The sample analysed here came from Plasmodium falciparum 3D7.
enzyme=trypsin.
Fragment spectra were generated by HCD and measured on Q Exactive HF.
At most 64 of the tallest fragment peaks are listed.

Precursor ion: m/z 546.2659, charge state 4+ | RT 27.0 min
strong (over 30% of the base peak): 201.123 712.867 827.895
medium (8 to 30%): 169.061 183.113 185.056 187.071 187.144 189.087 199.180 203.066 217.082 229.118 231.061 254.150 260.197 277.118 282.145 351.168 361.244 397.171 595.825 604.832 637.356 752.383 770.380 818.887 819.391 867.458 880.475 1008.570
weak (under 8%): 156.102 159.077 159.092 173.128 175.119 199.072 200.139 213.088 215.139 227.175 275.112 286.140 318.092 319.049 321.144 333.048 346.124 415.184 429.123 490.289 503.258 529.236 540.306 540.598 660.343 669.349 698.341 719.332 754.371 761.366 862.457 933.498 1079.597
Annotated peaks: a2 (159.077), b2-H2O (169.061), int DS-H2O (185.056), b2 (187.071), int TL-CO (187.144), int SE-CO (189.087), int SE-H2O (199.072), int AK (200.139), int LD-CO (201.123), int DS (203.066), int TL (215.139), int SE (217.082), int LD (229.118), int DD (231.061), y2 (260.197), int FE (277.118), b3-H2O (282.145), int GLD (286.140), int DDS (318.092), int SEE (346.124), y3 (361.244), b4-H2O (397.171), b4 (415.184), y4 (490.289), y9 2+ (540.306), y10-H2O 2+ (595.825), y10 2+ (604.832), y5 (637.356), y11-H2O 2+ (660.343), y11 2+ (669.349), y12 2+ (712.867), y6 (752.383), y13-H2O 2+ (761.366), y13 2+ (770.380), y14-H2O 2+ (818.887), y14-NH3 2+ (819.391), y14 2+ (827.895), y7-H2O (862.457), y7 (880.475), y8 (1008.570), y9 (1079.597)
Putative peptide: EGLDIDDSEEAKKDFETLK, confident, 99%
Elemental formula: C93H148N22O38 | Matched intensity: 77% | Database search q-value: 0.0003 | Protein's organism: Plasmodium falciparum | Observed mass: 2181.034 Da